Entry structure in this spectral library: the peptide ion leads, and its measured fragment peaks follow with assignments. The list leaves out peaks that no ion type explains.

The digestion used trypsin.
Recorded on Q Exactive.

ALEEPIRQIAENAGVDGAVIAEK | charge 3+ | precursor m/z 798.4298
    101.0716,7 <imm Q>
    102.0557,19 <imm E>
    129.0666,5 <internal AG>
    129.1028,31 <y(1)-H2O>
    130.0870,17 <y(1)-NH3>
    147.1131,28 <y(1)>
    157.0970,5 <internal GV>
    157.1338,100 <a(2)>
    173.0926,5 <internal AE-CO>
    185.1289,65 <b(2)>
    186.0878,14 <internal NA>
    201.0873,13 <internal AE>
    213.1593,13 <internal VI>
    215.1385,4 <internal LE-CO>
    226.0817,3 <internal EN-H2O>
    228.1350,11 <internal AGV>
    241.0822,10 <internal EE-H2O>
    242.1512,4 <internal QI>
    243.1100,4 <internal NAG>
    243.1344,11 <internal LE>
    244.0924,28 <internal EN>
    258.1450,15 <y(2)-H2O>
    259.0916,14 <internal EE>
    276.1562,6 <y(2)>
    284.1967,5 <internal AVI>
    314.1725,23 <b(3)>
    315.1319,6 <internal AEN>
    343.1618,18 <internal AGVD>
    347.1938,38 <y(3)>
    442.7468,3 <y(9)-NH3^2>
    460.2778,32 <y(4)>
    469.2633,3 <b(8)^2>
    495.3078,4 <internal PIRQ>
    559.3481,5 <y(5)>
    674.3406,4 <b(12)-NH3^2>
    687.3983,16 <y(7)>
    802.4302,48 <y(8)>
    809.4588,17 <b(7)>
    884.4808,24 <y(9)-NH3>
    901.4976,5 <y(9)>
    937.5083,33 <b(8)>
    958.5217,25 <y(10)>
    967.5228,10 <y(19)-NH3^2>
    1029.5581,8 <y(11)>
    1050.5869,6 <b(9)>
    1121.6283,20 <b(10)>
    1250.6763,8 <b(11)>
    1492.7842,5 <b(14)>
P(correct): 0.99

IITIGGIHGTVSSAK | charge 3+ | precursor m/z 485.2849
    110.0717,43 <imm H>
    129.1026,31 <y(1)-H2O>
    130.0866,26 <y(1)-NH3>
    143.1181,7 <internal IG-CO>
    147.1130,26 <y(1)>
    171.1130,3 <internal IG>
    187.1443,100 <internal IT-CO>
    195.0880,6 <internal HG>
    197.1288,7 <internal IT-H2O>
    199.1808,84 <a(2)>
    200.1394,6 <y(2)-H2O>
    201.1236,1 <y(2)-NH3>
    215.1394,17 <internal IT>
    218.1504,10 <y(2)>
    227.1756,15 <b(2)>
    228.1339,5 <internal IGG>
    251.1500,1 <internal IH>
    254.1492,1 <internal TIG-H2O>
    272.1619,1 <internal TIG>
    296.1365,5 <internal HGT>
    305.1824,7 <y(3)>
    310.2107,3 <b(3)-H2O>
    329.1827,9 <internal TIGG>
    365.1938,9 <internal GGIH>
    384.7037,3 <y(8)-H2O^2>
    392.2141,9 <y(4)>
    395.2037,4 <internal HGTV>
    478.7605,2 <y(10)^2>
    491.2827,4 <y(5)>
    592.3348,7 <y(6)>
    649.3522,42 <y(7)>
    768.3938,7 <y(8)-H2O>
    786.4111,77 <y(8)>
    899.4871,2 <y(9)>
    995.5228,2 <y(11)-H2O>
    1013.5358,82 <y(11)>
    1227.6738,14 <y(13)>
P(correct): 0.99

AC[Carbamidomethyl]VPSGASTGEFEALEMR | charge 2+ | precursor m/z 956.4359
    102.0560,2 <imm E>
    120.0812,4 <imm F>
    157.0983,5 <internal PS-CO>
    169.1341,11 <internal VP-CO>
    175.1189,18 <y(1)>
    185.0929,10 <internal PS>
    197.1297,19 <internal VP>
    204.0810,16 <a(2)>
    224.1028,8 <internal PSG-H2O>
    232.0760,73 <b(2)>
    242.1142,15 <internal PSG>
    306.1603,22 <y(2)>
    313.1522,12 <internal PSGA>
    400.1834,3 <internal PSGAS>
    619.3227,16 <y(5)>
    748.3634,4 <y(6)>
    895.4243,19 <y(7)>
    1081.5040,25 <y(9)>
    1182.5424,28 <y(10)>
    1269.5740,28 <y(11)>
    1397.6250,23 <y(13)>
    1484.6433,29 <y(14)>
    1581.7394,100 <y(15)>
P(correct): 0.99

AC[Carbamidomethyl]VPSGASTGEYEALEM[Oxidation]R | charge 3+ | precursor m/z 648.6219
    102.0544,24 <imm E>
    104.0531,4 <imm M>
    136.0757,86 <imm Y>
    153.0661,4 <y(2)-NH3^2>
    175.1194,27 <y(1)>
    204.0795,25 <a(2)>
    224.1027,17 <internal PSG-H2O>
    232.0754,100 <b(2)>
    242.1140,22 <internal PSG>
    258.1556,26 <y(2)-CH4SO>
    313.1497,21 <internal PSGA>
    322.1536,16 <y(2)>
    331.1428,16 <b(3)>
    387.1980,17 <y(3)-CH4SO>
    451.1947,22 <y(3)>
    497.2156,6 <b(5)-H2O>
    500.2826,23 <y(4)-CH4SO>
    564.2830,12 <y(4)>
    571.3217,42 <y(5)-CH4SO>
    635.3165,38 <y(5)>
    700.3563,24 <y(6)-CH4SO>
    764.3588,9 <y(6)>
    863.4188,35 <y(7)-CH4SO>
    992.4681,6 <y(8)-CH4SO>
    1113.4844,6 <y(9)>
P(correct): 0.99